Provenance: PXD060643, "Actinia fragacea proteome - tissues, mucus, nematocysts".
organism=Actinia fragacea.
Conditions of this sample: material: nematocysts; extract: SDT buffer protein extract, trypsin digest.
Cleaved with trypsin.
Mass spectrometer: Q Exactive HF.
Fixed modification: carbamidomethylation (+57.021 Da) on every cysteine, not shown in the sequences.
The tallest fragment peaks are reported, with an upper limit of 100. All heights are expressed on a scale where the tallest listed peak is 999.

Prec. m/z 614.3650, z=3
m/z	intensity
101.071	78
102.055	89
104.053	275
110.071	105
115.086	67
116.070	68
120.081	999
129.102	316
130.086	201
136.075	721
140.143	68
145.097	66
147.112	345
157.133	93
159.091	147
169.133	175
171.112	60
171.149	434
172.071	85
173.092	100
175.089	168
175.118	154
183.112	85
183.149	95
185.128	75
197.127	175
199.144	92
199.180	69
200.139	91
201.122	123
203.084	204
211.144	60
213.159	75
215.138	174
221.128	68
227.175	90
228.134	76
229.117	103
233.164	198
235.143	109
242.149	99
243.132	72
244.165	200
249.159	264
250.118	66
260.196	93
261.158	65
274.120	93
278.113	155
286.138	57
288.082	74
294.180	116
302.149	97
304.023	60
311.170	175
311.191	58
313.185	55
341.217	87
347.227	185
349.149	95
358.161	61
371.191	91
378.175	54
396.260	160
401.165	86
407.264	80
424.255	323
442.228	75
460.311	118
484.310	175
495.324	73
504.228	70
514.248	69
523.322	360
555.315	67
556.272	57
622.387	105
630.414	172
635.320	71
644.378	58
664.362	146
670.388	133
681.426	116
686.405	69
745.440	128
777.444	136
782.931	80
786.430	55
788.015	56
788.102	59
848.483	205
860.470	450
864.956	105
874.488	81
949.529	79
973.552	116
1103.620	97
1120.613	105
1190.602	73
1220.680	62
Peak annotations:
immonium F	120.08
y1-18	129.10
y1-17	130.09
y1	147.11
a2	171.15
b2	199.14
int(GGI)	228.13
y2	260.20
int(DGL)	286.14
int(DDG)	288.08
int(PVGG)	311.17
y3	347.23
int(IDDG)	401.17
int(PVGGI)	424.26
y4	460.31
int(PVGGIV)	523.32
b7	622.39
y6	630.41
y13-18^2+	686.41
y7	745.44
y8	860.47
y9	973.55
y10	1120.61
Likeliest peptide: VVPVGGIVFIDDGLISLK
Estimated confidence: 99%
PTMs: none
Chemical formula: C87H145N19O24
Theoretical neutral mass: 1840.0710 Da
Mass error: +1.2 ppm
Cleavages seen: 11 of 17
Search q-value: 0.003
Protein: Pyruvate kinase (LOC116300021, A0A6P8I9C5)
Location: 165-182
Neutral mass: 1840.073 Da
Order not fixed by the main ion series: P3-I7, G13-L14
Likely co-fragmented peptide: MAATFIGNSTAIQELFK/3 at m/z 614.65, with b2 203.08, b3 274.12, y2 294.18, y3 407.26, b6 635.32, y5 664.36, y6 777.44, y7 848.48, y8 949.53